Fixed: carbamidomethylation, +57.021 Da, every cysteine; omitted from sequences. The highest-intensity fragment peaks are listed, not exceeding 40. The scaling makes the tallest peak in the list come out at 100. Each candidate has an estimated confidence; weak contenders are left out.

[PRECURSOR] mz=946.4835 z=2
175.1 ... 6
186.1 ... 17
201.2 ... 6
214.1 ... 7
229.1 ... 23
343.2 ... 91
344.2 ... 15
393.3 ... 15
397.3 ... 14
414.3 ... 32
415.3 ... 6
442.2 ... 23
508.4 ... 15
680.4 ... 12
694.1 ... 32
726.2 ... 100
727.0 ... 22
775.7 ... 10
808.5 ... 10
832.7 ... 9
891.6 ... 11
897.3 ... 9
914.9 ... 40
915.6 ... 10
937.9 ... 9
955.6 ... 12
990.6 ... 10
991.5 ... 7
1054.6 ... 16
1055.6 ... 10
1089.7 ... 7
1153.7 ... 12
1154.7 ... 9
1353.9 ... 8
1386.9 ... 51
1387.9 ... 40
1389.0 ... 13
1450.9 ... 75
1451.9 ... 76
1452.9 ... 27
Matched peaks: {"y1": 175.1, "a2": 201.2, "b2": 229.1, "b3": 343.2, "y3": 393.3, "a4": 414.3, "b4": 442.2, "y4": 508.4, "y6": 680.4, "y13^2": 726.2, "y14^2": 775.7, "y7": 808.5, "y15^2": 832.7, "y16^2": 897.3, "y8": 955.6, "y9": 1054.6, "y9+i": 1055.6, "y10": 1153.7, "y10+i": 1154.7, "y12": 1353.9, "y13": 1450.9, "y13+i": 1451.9}
Match: VENVPSLVVM(ox)KGDDAFR, very high, 99%
Molecular formula: C82H134N22O27S; Calculated monoisotopic mass: 1890.9509 Da; Explained intensity: 63%; Species: Toxoplasma gondii; Order not shown by the fragments: S6-L7, G12-D13, A15-F16

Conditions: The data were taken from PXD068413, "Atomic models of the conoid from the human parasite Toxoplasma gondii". The sample analysed here came from Toxoplasma gondii. Protease: trypsin. These spectra were measured on Orbitrap Eclipse. Fragment tolerance: 0.5 m/z.